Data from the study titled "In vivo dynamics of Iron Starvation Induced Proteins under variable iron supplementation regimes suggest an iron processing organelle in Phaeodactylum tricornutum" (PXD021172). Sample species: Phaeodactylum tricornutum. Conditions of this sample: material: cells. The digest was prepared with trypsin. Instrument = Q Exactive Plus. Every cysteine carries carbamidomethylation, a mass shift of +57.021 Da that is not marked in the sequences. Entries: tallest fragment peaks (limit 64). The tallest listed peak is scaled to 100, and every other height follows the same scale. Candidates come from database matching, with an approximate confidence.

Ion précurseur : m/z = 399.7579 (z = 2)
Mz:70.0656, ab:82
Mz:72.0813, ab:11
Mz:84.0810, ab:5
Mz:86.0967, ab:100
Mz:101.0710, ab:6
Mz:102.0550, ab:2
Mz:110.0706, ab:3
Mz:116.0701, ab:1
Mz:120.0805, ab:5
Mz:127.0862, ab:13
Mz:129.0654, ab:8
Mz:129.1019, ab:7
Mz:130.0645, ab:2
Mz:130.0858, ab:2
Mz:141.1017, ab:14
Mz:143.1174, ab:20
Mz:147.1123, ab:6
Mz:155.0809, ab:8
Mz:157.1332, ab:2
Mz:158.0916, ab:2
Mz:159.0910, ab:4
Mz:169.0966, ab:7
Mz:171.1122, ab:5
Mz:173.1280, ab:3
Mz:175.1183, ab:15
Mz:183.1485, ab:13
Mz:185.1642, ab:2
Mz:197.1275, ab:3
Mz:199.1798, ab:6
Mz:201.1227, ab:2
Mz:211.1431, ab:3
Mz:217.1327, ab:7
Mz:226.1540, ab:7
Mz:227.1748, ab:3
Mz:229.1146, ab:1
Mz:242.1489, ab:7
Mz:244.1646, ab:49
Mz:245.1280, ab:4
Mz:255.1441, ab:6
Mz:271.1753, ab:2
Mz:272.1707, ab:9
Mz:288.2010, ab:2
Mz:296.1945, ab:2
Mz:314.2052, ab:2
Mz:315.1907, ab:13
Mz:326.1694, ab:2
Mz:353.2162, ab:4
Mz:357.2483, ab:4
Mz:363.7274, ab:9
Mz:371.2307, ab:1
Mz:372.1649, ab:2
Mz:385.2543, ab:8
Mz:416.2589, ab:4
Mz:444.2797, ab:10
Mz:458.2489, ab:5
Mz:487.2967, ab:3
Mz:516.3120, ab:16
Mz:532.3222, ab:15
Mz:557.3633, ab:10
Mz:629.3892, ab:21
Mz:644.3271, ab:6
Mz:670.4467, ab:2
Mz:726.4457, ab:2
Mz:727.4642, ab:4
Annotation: y1 = 147.11, y2 = 244.16, y3 = 357.25, y4 = 444.28, y5 = 557.36, y6 = 670.45, b2 = 242.15, y1-H2O = 129.10, y1-NH3 = 130.09, y2-H2O = 226.15, a1 = 101.07, internal-LS-CO = 173.13, internal-IP-CO = 183.15, internal-LL-CO = 199.18, internal-LS = 201.12, internal-IP = 211.14, internal-LL = 227.17, internal-LLS-H2O = 296.19, internal-LLS = 314.21, imm(P) = 70.07, imm(K-NH3) = 84.08, imm(L/I) = 86.10
Sequence: QLLSIPK [98%]
Modifications: none
Calculated mass: 797.5011 Da
Intensity explained: 55%
Cleavages seen: 6 of 6
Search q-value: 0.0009
Protein's organism: Phaeodactylum tricornutum
Precursor neutral mass: 797.501 Da